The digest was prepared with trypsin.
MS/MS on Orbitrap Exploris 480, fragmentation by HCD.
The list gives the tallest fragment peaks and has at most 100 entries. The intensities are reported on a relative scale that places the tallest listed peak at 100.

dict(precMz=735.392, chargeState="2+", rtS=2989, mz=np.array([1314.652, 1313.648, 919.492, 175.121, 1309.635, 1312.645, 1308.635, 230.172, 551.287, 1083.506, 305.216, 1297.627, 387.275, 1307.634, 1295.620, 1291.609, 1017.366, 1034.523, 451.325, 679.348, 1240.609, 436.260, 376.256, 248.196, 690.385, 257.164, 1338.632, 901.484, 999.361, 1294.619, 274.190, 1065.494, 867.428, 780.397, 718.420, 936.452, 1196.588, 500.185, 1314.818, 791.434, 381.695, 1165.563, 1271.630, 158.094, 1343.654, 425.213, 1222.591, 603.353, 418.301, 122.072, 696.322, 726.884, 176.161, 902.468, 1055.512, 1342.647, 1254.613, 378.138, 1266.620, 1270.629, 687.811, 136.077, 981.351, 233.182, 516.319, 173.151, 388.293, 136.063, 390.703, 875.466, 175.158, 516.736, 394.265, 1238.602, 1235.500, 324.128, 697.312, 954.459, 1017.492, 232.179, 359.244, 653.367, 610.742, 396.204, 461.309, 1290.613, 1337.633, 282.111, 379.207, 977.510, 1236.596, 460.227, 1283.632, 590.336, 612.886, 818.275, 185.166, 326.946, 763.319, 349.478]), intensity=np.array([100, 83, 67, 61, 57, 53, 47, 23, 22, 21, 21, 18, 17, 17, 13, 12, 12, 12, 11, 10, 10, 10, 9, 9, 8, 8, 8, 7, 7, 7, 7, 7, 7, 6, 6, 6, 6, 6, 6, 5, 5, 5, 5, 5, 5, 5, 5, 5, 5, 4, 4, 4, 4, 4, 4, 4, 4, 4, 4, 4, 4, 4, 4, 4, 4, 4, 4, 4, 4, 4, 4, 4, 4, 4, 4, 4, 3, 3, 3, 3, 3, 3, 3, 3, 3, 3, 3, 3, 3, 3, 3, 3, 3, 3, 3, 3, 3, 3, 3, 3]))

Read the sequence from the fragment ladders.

Neutral precursor mass: 1468.769 Da, from m/z 735.392 at charge 2+.

y series (read from the C-terminus; start 19.018, water plus a proton):
y1 175.121: +156.103 = R
y2 274.190: +99.069 = V
y3 387.275: +113.085 = L/I
y4 516.319: +129.044 = E
y5 603.353: +87.034 = S
y6 690.385: +87.032 = S
y7 791.434: +101.049 = T
y8 919.492: +128.058 = Q
y9 1034.523: +115.031 = D
End of the y ladder to MH+: 435.25 = M with the terminal +304.21

The b-ion series, read from the N-terminus, with a start of 1.007 (one proton):
b1 436.260: +435.253 = M with the terminal +304.21
b2 551.287: +115.027 = D
b3 679.348: +128.061 = Q
b4 780.397: +101.049 = T
b5 867.428: +87.031 = S
b6 954.459: +87.031 = S
b7 1083.506: +129.047 = E
b8 1196.588: +113.082 = L/I
Step from the final b ion to the whole peptide (MH+ - H2O): 255.18 = a gap that could be R + V

The matched sequence, [TMTpro]-MDQTSSEIVR, has a theoretical mass of 1468.752 Da. The masses do not tell L from I, so that choice is not read from the ladders.

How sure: confident
Fragment matches: 175.121 (y_1 +R), 274.190 (y_2 +V), 387.275 (y_3 +I), 516.319 (y_4 +E), 603.353 (y_5 +S), 690.385 (y_6 +S), 791.434 (y_7 +T), 919.492 (y_8 +Q), 1034.523 (y_9 +D), 436.260 (b_1 +[TMTpro]-M), 551.287 (b_2 +D), 679.348 (b_3 +Q), 780.397 (b_4 +T), 867.428 (b_5 +S), 954.459 (b_6 +S), 1083.506 (b_7 +E), 1196.588 (b_8 +I), 158.094 (y_1-NH3), 257.164 (y_2-NH3), 901.484 (y_8-H2O), 902.468 (y_8-NH3), 1017.492 (y_9-NH3), 936.452 (b_6-H2O), 1065.494 (b_7-H2O), 1055.512 (a_7), 726.884 (parent-NH3^2), 305.216 (tag ion)